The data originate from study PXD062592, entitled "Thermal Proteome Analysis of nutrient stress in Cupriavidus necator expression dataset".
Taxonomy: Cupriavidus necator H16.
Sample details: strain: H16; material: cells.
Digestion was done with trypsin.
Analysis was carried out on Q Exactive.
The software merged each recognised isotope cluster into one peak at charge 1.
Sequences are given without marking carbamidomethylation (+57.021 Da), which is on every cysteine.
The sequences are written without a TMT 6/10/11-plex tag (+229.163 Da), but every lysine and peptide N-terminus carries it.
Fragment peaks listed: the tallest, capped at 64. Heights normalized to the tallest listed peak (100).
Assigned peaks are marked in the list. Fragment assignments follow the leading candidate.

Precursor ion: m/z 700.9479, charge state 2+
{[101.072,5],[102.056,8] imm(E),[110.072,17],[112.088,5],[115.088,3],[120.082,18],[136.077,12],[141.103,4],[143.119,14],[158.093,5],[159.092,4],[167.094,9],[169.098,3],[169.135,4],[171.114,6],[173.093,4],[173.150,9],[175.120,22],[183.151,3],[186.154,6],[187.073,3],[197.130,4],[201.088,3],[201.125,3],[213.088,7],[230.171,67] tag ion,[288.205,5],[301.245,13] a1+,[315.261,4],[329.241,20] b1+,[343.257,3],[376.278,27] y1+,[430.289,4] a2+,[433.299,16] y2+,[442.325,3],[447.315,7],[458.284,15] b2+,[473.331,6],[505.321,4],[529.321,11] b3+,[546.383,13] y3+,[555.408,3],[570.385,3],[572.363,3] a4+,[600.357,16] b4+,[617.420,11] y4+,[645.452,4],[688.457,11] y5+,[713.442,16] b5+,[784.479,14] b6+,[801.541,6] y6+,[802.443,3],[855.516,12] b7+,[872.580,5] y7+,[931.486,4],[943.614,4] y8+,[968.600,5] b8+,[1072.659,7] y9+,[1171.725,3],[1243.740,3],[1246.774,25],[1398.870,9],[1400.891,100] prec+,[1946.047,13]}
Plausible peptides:
- VEAALAALGK	0.99
Bond coverage: 9 of 9; Protein: 3-dehydroquinate synthase (aroB, Q0K669); Position in protein: 53-62; Measured neutral mass: 1399.881 Da